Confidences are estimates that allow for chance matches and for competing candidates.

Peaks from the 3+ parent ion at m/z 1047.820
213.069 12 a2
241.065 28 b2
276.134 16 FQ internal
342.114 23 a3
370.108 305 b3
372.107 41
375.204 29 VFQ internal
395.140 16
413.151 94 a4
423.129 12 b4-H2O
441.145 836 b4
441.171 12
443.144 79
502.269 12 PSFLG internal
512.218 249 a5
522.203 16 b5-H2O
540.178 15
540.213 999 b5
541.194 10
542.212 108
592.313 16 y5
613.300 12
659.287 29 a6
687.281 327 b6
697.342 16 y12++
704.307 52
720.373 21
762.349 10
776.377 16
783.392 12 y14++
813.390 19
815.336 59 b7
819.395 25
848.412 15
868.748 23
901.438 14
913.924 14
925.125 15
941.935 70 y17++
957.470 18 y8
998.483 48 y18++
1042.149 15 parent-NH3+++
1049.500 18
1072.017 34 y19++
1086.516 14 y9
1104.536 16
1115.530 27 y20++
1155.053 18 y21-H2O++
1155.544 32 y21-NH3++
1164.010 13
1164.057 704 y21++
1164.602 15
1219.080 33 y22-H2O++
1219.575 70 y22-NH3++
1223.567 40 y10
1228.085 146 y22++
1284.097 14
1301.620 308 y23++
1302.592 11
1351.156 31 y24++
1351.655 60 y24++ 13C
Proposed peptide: C(+39.99)PEAVFQPSFLGMETAGIHETTYNSIMK
Posterior probability: 0.75
Observed mass: 3140.438 Da

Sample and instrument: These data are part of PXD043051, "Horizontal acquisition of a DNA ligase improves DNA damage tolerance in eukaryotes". Sample origin: Adineta vaga. The enzyme used for digestion was trypsin. Measured on timsTOF Pro.